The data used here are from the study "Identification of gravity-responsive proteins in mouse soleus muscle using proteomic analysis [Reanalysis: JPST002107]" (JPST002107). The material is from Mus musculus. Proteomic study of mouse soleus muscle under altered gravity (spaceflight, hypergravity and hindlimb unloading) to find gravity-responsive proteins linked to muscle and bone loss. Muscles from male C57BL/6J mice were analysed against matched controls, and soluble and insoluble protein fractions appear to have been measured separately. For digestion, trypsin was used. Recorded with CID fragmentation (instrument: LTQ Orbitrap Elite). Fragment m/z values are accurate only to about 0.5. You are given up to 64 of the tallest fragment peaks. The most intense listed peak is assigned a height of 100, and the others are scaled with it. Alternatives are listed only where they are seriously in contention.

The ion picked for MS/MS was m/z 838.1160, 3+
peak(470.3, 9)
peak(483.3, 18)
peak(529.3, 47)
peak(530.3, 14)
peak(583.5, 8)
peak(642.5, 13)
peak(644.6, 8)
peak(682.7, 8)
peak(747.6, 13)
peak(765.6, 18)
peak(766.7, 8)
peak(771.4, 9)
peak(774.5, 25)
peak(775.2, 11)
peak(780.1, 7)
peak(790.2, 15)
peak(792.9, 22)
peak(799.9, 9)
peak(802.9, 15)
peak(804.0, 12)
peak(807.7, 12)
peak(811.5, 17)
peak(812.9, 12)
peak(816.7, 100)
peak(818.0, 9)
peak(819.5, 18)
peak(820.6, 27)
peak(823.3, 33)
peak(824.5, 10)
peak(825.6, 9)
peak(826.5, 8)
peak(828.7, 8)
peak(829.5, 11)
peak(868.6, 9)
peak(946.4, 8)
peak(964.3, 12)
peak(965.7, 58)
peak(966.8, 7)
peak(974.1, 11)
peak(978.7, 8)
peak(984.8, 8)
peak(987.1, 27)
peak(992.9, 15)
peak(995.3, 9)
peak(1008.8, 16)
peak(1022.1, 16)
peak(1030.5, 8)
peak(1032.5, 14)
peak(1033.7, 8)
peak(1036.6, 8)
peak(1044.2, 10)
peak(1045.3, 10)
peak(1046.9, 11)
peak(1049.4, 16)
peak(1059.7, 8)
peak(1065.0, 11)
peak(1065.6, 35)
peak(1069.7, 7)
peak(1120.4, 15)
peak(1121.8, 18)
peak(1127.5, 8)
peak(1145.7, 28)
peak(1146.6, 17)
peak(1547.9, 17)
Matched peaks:
470.3: y4
583.5: y5
682.7: y6
868.6: y7
965.7: y8
987.1: y17^2+
1036.6: y18^2+
1121.8: y20^2+
1547.9: b14
774.5: b14^2+
823.3: b15^2+
1022.1: b18^2+
1120.4: b20^2+
765.6: b14-H2O^2+
966.8: y8 13C
First choice: [Carbamidomethyl]-VNLGVGAYRTDESQPWVLPVVR (prob. 35%)